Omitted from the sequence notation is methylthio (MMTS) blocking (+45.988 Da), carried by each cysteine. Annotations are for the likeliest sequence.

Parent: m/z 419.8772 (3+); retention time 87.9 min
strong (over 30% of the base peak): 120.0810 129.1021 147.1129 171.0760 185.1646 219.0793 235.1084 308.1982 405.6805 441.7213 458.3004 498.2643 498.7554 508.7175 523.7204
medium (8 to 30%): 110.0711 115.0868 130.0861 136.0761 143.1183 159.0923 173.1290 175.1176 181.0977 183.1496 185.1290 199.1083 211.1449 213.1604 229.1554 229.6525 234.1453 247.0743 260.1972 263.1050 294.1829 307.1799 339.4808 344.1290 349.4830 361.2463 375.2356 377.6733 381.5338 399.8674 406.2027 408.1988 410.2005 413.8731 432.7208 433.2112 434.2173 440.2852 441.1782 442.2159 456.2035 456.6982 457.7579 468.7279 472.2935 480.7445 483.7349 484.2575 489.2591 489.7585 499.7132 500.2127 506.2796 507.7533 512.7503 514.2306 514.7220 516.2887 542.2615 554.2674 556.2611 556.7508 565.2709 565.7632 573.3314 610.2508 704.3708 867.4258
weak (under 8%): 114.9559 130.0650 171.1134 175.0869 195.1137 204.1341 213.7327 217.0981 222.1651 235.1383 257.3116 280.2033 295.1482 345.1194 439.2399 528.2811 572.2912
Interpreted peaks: 147.1129 y1 +K | 260.1972 y2 +L | 361.2463 y3 +T | 458.3004 y4 +P | 229.6525 y4++ | 573.3314 y5 +D | 704.3708 y6 +M | 457.7579 y8++ +PL | 506.2796 y9++ +P | 247.0743 b2 +DM | 344.1290 b3 +P | 441.1782 b4 +P | 554.2674 b5 +L | 129.1021 y1-H2O | 130.0861 y1-NH3 | 440.2852 y4-H2O | 219.0793 a2 | 413.8731 parent-H2O+++
First choice: DMPPLMDPTLK (confidence 99%)
Modifications: none; Calculated mass: 1256.6145 Da; Precursor error: -3.7 ppm; Cleavages seen: 9 of 10; Source protein: glutathione transferase (Gstt3, A0A8I6GKZ0); Organism: Rattus norvegicus; Measured neutral mass: 1256.610 Da; Order taken from the database: D1-M2

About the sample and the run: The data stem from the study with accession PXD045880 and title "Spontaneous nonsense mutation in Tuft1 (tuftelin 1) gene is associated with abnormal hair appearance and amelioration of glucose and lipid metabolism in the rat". This one is from Rattus norvegicus. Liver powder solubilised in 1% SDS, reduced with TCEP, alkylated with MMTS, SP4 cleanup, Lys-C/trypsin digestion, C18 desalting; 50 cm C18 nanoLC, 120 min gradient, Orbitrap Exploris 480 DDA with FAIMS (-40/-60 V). Sample details: strain: BXH6 recombinant inbred; material: liver; genotype: Tuft1 nonsense mutant. The proteins underwent trypsin digestion. MS2 spectra: HCD, acquired on Orbitrap Exploris 480.